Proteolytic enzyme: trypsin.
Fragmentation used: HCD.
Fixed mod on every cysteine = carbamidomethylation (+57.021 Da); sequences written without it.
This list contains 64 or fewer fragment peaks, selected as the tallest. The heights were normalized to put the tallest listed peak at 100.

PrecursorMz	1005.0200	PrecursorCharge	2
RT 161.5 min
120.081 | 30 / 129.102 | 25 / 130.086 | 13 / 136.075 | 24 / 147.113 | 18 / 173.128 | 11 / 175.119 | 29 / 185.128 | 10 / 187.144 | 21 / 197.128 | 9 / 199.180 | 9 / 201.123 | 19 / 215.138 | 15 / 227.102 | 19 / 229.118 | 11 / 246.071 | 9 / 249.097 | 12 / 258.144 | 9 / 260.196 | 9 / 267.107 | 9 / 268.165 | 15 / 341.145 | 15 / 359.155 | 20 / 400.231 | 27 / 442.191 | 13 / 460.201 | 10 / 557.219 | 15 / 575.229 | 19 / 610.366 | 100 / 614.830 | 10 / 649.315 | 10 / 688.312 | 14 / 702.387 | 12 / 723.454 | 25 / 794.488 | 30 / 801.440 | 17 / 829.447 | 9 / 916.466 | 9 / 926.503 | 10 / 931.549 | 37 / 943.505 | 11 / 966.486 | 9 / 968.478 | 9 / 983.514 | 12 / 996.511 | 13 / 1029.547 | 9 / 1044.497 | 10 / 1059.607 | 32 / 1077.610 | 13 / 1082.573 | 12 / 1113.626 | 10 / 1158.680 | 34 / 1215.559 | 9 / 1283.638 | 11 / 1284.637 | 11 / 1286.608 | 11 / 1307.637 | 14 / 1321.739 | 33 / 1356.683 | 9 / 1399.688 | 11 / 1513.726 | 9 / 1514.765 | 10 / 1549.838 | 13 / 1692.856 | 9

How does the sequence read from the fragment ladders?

A precursor at m/z 1005.0200 with charge 2+ means a neutral mass of 2008.025 Da.

y series from the C-terminal end, starting value H2O + H+ (19.018):
y1 175.119: +156.101 = R
y3 400.231: +225.112 = a mass that would fit P + Q
y5 610.366: +210.135 = a mass that would fit L/I + P
y6 723.454: +113.088 = L/I
y7 794.488: +71.034 = A
y8 931.549: +137.061 = H
y9 1059.607: +128.058 = Q
y10 1158.680: +99.073 = V
y11 1321.739: +163.059 = Y
y13 1549.838: +228.099 = a mass that would fit D + L/I, or E + V, or M + P, or N + N
Last y ion to MH+: 459.19 = unidentified residues

The b ions, taken from the N-terminus, build up from a proton (1.007):
b2 246.071: +245.064 = a mass that would fit M + N
b3 359.155: +113.084 = L/I
b4 460.201: +101.046 = T
b5 575.229: +115.028 = D
b6 688.312: +113.083 = L/I
b? 1215.559: +527.247 = unidentified residues
b? 1286.608: +71.049 = A
b? 1399.688: +113.080 = L/I

That gives (245.064 Da)LTDLYVQHAL(210.135 Da)(225.112 Da)R; these steps do not settle the rest. I and L are not distinguished.

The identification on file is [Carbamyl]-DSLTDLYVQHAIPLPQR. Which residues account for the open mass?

245.064: [Carbamyl]-DS, 245.065 by calculation
210.135: PL, 210.137 by calculation
225.112: PQ, 225.111 by calculation
Calculated mass 2008.038 Da; observed 2008.025 Da.

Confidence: firm, 99%
Annotation: 175.119 is y1, 400.231 is y3, 610.366 is y5, 723.454 is y6, 794.488 is y7, 931.549 is y8, 1059.607 is y9, 1158.680 is y10, 1321.739 is y11, 1549.838 is y13, 246.071 is b2, 359.155 is b3, 460.201 is b4, 575.229 is b5, 688.312 is b6, 1215.559 is b10, 1286.608 is b11, 1399.688 is b12, 341.145 is b3-H2O, 442.191 is b4-H2O, 557.219 is b5-H2O, 996.511 is prec-NH3++, 173.128 is internal-SL-CO, 185.128 is internal-AI, 187.144 is internal-LT-CO, 197.128 is internal-LT-H2O, 201.123 is internal-SL, 215.138 is internal-LT, 229.118 is internal-DL, 136.075 is imm Y